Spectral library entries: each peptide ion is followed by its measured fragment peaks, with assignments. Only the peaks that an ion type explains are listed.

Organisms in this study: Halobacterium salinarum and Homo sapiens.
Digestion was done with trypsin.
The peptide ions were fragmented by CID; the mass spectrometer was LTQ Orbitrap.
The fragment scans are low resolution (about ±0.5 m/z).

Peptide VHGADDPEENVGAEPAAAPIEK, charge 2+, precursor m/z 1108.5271
480.1: 0.083 [b(5)]
486.3: 0.262 [y(4)]
487.2: 0.046 [y(4) iso1]
557.3: 0.069 [y(5)]
577.2: 0.042 [b(6)-H2O]
595.2: 0.442 [b(6)]
596.1: 0.087 [b(6) iso1]
628.3: 0.053 [y(6)]
796.3: 0.553 [y(8)]
811.4: 0.038 [y(16)²⁺]
821.2: 0.069 [b(8)]
907.3: 0.045 [y(9)-H2O]
925.3: 0.126 [y(9)]
926.2: 0.049 [y(9) iso1]
950.3: 0.107 [b(9)]
990.4: 0.119 [y(20)²⁺]
996.4: 0.039 [y(10)]
1035.4: 0.090 [b(21)²⁺ or y(11)-H2O]
1053.4: 0.347 [y(11)]
1054.4: 0.149 [y(11) iso1]
1058.9: 0.062 [y(21)²⁺]
1064.4: 0.090 [b(10)]
1065.4: 0.030 [b(10) iso1]
1152.4: 0.098 [y(12)]
1163.4: 0.386 [b(11)]
1164.4: 0.107 [b(11) iso1]
1220.6: 0.064 [b(12)]
1266.5: 0.118 [y(13)]
1267.5: 0.062 [y(13) iso1]
1291.5: 0.193 [b(13)]
1292.4: 0.079 [b(13) iso1]
1395.5: 0.056 [y(14)]
1396.6: 0.032 [y(14) iso1]
1402.4: 0.038 [b(14)-H2O]
1403.5: 0.067 [b(14)-NH3]
1420.4: 0.663 [b(14)]
1421.4: 0.348 [b(14) iso1]
1588.5: 0.082 [b(16)]
1604.7: 0.037 [y(16)-NH3]
1621.6: 1.000 [y(16)]
1622.6: 0.583 [y(16) iso1]
1659.5: 0.161 [b(17)]
1660.5: 0.111 [b(17) iso1]
1730.6: 0.422 [b(18)]
1731.6: 0.280 [b(18) iso1]
1736.6: 0.136 [y(17)]
1737.7: 0.088 [y(17) iso1]
1851.8: 0.030 [y(18)]
1979.8: 0.101 [y(20)]
1980.8: 0.066 [y(20) iso1]
Conf.: very high

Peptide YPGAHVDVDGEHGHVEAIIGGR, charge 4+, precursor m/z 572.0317
289.1: 0.463 [y(3)]
402.2: 0.771 [y(4)]
403.3: 0.051 [y(4) iso1]
444.6: 0.602 [y(13)³⁺]
504.8: 0.106 [y(10)²⁺]
515.4: 0.195 [y(5)]
516.1: 0.232 [y(15)³⁺]
526.1: 0.076 [b(5)]
586.4: 0.304 [y(6)]
587.4: 0.101 [y(6) iso1]
633.1: 0.352 [y(18)³⁺]
666.3: 0.238 [y(13)²⁺ or b(19)³⁺]
675.9: 0.956 [y(20)³⁺]
708.2: 1.000 [y(21)³⁺]
715.5: 0.100 [y(7)]
723.8: 0.151 [y(14)²⁺]
736.3: 0.311 [b(14)²⁺]
740.2: 0.120 [b(7)]
773.4: 0.084 [y(15)²⁺]
785.9: 0.090 [b(15)²⁺]
814.6: 0.052 [y(8)]
830.9: 0.127 [y(16)²⁺]
850.2: 0.090 [b(16)²⁺]
885.9: 0.743 [b(17)²⁺]
933.4: 0.090 [b(18)-H2O²⁺ or y(9)-H2O]
942.4: 0.517 [b(18)²⁺]
954.3: 0.186 [b(9)]
Conf.: very high

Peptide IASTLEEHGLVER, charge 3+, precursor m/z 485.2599
185.0: 0.086 [b(2)]
403.3: 0.027 [y(3)]
418.0: 0.244 [y(11)-H2O³⁺]
420.4: 0.059 [y(7)²⁺]
541.3: 0.043 [y(9)²⁺]
573.4: 0.022 [y(5)]
591.8: 0.055 [y(10)²⁺]
626.2: 0.099 [y(11)-H2O²⁺]
635.3: 1.000 [y(11)²⁺]
661.8: 0.113 [y(12)-H2O²⁺]
670.8: 0.147 [y(12)²⁺]
Conf.: very high

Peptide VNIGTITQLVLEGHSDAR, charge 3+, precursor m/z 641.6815
214.0: 0.085 [b(2)]
246.1: 0.085 [y(2)]
327.0: 0.053 [b(3)]
581.2: 0.032 [b(6)-NH3]
598.3: 0.026 [b(6)]
613.0: 0.042 [y(11)²⁺]
624.2: 0.038 [y(6)-H2O]
632.3: 0.020 [b(12)-H2O²⁺]
663.4: 0.156 [y(12)²⁺]
719.9: 0.209 [y(13)²⁺]
754.3: 0.026 [y(7)-NH3]
770.4: 0.174 [y(14)²⁺]
789.9: 0.153 [y(15)-H2O²⁺]
798.9: 1.000 [y(15)²⁺]
830.4: 0.121 [b(16)-H2O²⁺]
839.3: 0.111 [b(16)²⁺]
846.5: 0.288 [y(16)-H2O²⁺]
855.4: 0.763 [y(16)²⁺]
Conf.: very high

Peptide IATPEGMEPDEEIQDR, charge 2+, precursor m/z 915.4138
531.2: 0.037 [y(4)]
660.2: 0.034 [y(5)]
682.2: 0.079 [b(7)-H2O]
683.2: 0.017 [b(7)-H2O iso1]
700.2: 0.034 [b(7)]
701.3: 0.010 [b(7) iso1]
772.8: 1.000 [y(13)²⁺]
789.3: 0.062 [y(6)]
790.3: 0.013 [y(6) iso1]
811.3: 0.163 [b(8)-H2O]
812.3: 0.040 [b(8)-H2O iso1]
814.4: 0.324 [y(14)-H2O²⁺]
823.3: 0.400 [y(14)²⁺]
829.2: 0.118 [b(8)]
830.3: 0.032 [b(8) iso1]
906.4: 0.158 [precursor-H2O²⁺]
1001.5: 0.462 [y(8)]
1002.4: 0.154 [y(8) iso1]
1041.4: 0.015 [b(10)]
1130.4: 0.156 [y(9)]
1131.4: 0.077 [y(9) iso1]
1261.5: 0.043 [y(10)]
1262.5: 0.012 [y(10) iso1]
1299.4: 0.015 [b(12)]
1300.3: 0.015 [b(12) iso1]
1318.4: 0.090 [y(11)]
1319.4: 0.066 [y(11) iso1]
1447.4: 0.032 [y(12)]
1448.5: 0.017 [y(12) iso1]
1544.5: 0.049 [y(13)]
1545.6: 0.039 [y(13) iso1]
Conf.: very high